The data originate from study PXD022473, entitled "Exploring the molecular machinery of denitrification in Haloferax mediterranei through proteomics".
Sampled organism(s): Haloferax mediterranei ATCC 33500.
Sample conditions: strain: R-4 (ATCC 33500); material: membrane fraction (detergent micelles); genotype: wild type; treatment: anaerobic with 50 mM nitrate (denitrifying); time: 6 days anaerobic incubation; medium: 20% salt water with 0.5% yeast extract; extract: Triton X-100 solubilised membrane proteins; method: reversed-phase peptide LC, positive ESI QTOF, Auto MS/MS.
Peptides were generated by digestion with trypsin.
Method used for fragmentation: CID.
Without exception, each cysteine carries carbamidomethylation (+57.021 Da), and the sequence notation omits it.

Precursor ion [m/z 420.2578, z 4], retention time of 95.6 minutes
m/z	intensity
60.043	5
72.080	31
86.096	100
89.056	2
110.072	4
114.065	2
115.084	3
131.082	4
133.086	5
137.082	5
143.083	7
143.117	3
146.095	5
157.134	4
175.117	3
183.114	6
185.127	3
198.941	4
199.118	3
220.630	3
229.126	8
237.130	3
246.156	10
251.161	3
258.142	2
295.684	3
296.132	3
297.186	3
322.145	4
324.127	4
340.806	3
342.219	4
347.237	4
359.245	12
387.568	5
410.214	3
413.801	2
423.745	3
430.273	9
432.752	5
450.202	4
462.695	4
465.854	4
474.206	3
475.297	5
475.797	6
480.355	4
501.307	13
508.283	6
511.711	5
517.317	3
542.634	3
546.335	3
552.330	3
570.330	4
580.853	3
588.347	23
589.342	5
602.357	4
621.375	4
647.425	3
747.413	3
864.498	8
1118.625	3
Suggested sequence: IVHGTLVSGLISAALAR
Posterior probability: 99%
Precursor mass error: +5.0 ppm
Precursor neutral mass: 1677.002 Da
Fragment ions:
imm. L/I	86.096
imm. V	72.080
y6+	588.347
y5+	501.307
y3+	359.245
y2+	246.156
y4+	430.273
y2-NH3+	229.126
b9+	864.498
b5+	508.283
imm. S	60.043
b9++	432.752
b12++	589.342
y3-NH3+	342.219
b6+	621.375
int AL-CO	157.134
y6-H2O+	570.330
imm. H	110.072
y5++	251.161
y1+	175.117
b9-H2O++	423.745
int AL	185.127